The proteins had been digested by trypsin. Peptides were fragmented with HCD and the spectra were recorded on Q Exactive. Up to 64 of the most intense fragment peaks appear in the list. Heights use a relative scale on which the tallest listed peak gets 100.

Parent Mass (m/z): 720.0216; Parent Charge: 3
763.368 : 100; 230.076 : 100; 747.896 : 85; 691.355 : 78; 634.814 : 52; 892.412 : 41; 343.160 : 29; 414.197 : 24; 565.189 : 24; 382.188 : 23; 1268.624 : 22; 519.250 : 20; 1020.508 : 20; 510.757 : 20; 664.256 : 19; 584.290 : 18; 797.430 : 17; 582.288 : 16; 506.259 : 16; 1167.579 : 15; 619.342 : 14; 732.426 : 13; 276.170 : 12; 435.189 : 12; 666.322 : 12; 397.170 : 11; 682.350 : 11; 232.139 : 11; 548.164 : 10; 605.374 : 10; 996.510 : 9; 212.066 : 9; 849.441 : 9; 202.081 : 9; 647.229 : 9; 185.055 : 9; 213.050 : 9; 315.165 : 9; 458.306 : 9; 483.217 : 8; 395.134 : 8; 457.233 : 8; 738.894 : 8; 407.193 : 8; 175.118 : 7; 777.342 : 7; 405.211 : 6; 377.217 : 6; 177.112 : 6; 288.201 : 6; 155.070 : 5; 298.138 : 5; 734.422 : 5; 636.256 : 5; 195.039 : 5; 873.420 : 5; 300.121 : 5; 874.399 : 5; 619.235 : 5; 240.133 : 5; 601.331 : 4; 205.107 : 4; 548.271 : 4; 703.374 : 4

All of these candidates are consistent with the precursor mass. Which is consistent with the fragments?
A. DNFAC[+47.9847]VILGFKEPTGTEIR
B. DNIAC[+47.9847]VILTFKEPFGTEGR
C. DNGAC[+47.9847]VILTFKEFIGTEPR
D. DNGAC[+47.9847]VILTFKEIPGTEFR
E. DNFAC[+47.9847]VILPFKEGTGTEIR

B, sequence DNIAC[+47.9847]VILTFKEPFGTEGR. Counting the matched b and y ions gives 3 for A, 22 for B, 2 for C, 2 for D and 3 for E.

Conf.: 0.90
Explained peaks:
175.118	y1
202.081	a2
212.066	b2-H2O
213.050	b2-NH3
230.076	b2
232.139	y2
276.170	FK internal
315.165	a3
343.160	b3
377.217	TFK internal
382.188	y7++
397.170	b4-NH3
405.211	FKE internal
414.197	b4
435.189	IAC[+47.9847]V internal
506.259	TFKE internal
510.757	y9++
519.250	y5
548.164	b5-NH3
565.189	b5
584.290	y10++
634.814	y11++
647.229	b6-NH3
664.256	b6
666.322	y6
682.350	y12-H2O++
691.355	y12++
738.894	y13-H2O++
747.896	y13++
763.368	y7
777.342	b7
797.430	y14++
874.399	y8-H2O
892.412	y8
1020.508	y9
1167.579	y10
1268.624	y11